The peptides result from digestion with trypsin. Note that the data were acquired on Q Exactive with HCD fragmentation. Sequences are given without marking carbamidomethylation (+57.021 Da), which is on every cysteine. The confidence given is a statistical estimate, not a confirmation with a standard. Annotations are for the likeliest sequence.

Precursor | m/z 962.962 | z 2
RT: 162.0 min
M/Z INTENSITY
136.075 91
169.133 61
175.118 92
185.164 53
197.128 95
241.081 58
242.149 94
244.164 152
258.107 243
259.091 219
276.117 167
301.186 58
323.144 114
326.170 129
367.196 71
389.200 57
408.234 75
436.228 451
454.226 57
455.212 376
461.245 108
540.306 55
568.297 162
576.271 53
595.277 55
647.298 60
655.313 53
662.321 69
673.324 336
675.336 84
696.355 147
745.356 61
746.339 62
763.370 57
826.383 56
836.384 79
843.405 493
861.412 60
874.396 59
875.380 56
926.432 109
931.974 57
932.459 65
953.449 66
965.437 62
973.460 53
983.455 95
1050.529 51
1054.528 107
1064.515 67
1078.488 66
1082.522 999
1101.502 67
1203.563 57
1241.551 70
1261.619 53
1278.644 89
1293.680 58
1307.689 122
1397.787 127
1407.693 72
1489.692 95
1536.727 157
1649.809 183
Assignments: y2 +QE 276.117 | y3 +I 389.200 | y7 843.405 | y13 1489.692 | b4 323.144 | b5 +I 436.228 | b7 +PE 662.321 | b8 +T 763.370 | b9 +Y 926.432 | b10 +G 983.455 | b11 +V 1082.522 | b13 +PV 1278.644 | b14 +E 1407.693 | b15 +E 1536.727 | b16 +I 1649.809 | y2-18 258.107 | y2-17 259.091 | y7-17 826.383 | b8-18 745.356 | b10-18 965.437 | b11-18 1064.515 | a5 408.234 | a11 1054.528 | VP-28 internal 169.133 | VP internal 197.128 | IQ internal 242.149 | PVE internal 326.170 | PVEE internal 455.212 | PVEEI internal 568.297 | PETYGV internal 647.298 | PVEEIQ internal 696.355 | Imm-Y 136.075
Call: HGGAIPETYGVPVEEIQE, secure, 99%
Mods: none | Explained intensity: 68% | Bond coverage: 11 of 17 | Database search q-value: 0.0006 | Measured neutral mass: 1923.909 Da | Specificity: one end was not made by the enzyme | Residues whose order the peaks leave open: H1-A4, P6-E7, P12-V13, Q17-E18